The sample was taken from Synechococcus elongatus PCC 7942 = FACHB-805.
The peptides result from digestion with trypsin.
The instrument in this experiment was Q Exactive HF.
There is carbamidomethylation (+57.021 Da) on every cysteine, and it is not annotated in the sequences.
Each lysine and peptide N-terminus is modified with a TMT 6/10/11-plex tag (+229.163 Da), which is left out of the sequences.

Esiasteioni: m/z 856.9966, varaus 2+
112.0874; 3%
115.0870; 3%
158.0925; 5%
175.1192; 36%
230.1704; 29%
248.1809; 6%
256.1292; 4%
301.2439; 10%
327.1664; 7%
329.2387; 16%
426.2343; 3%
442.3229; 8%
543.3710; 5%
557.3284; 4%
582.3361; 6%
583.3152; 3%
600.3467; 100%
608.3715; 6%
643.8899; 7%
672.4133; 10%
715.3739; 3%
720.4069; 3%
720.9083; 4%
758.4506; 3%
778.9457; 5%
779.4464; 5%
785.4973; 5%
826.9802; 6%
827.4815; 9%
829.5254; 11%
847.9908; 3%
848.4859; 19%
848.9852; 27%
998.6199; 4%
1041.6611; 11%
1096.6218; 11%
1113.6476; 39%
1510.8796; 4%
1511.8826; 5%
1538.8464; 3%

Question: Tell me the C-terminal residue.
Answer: R, that is, arginine.

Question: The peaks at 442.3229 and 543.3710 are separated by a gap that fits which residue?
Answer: Here the gap is 101.0481, a match for threonine (T) with its residue mass of 101.0477.

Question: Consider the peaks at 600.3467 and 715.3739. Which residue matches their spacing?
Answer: Spacing 115.0272 -> aspartate (D), residue mass 115.0269.

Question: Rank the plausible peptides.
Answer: VLTELGRDPSAAVR, probability 99%

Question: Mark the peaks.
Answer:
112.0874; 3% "immonium R-17"
115.0870; 3% "n/a"
158.0925; 5% "y1-17"
175.1192; 36% "y1"
230.1704; 29% "cleaved tag"
248.1809; 6% "n/a"
256.1292; 4% "int. PSA"
301.2439; 10% "a1"
327.1664; 7% "int. PSAA"
329.2387; 16% "b1"
426.2343; 3% "int. PSAAV"
442.3229; 8% "b2"
543.3710; 5% "b3"
557.3284; 4% "b8^2+"
582.3361; 6% "y6-18"
583.3152; 3% "y6-17"
600.3467; 100% "y6"
608.3715; 6% "n/a"
643.8899; 7% "n/a"
672.4133; 10% "b4"
715.3739; 3% "y7"
720.4069; 3% "b12^2+"
720.9083; 4% "b12^2+ isotope"
758.4506; 3% "n/a"
778.9457; 5% "n/a"
779.4464; 5% "n/a"
785.4973; 5% "b5"
826.9802; 6% "n/a"
827.4815; 9% "n/a"
829.5254; 11% "n/a"
847.9908; 3% "p-18^2+"
848.4859; 19% "p-17^2+"
848.9852; 27% "p-17^2+ isotope"
998.6199; 4% "b7"
1041.6611; 11% "n/a"
1096.6218; 11% "b8-17"
1113.6476; 39% "b8"
1510.8796; 4% "n/a"
1511.8826; 5% "n/a"
1538.8464; 3% "n/a"

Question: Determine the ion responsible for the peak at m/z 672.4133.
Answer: Assignment for m/z 672.4133: b4, i.e. the first 4 residues (VLTE), charge 1+.

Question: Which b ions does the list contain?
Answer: b1, b2, b3, b4, b5, b7, b8 and b12.

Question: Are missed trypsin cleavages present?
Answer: 1, namely after R7.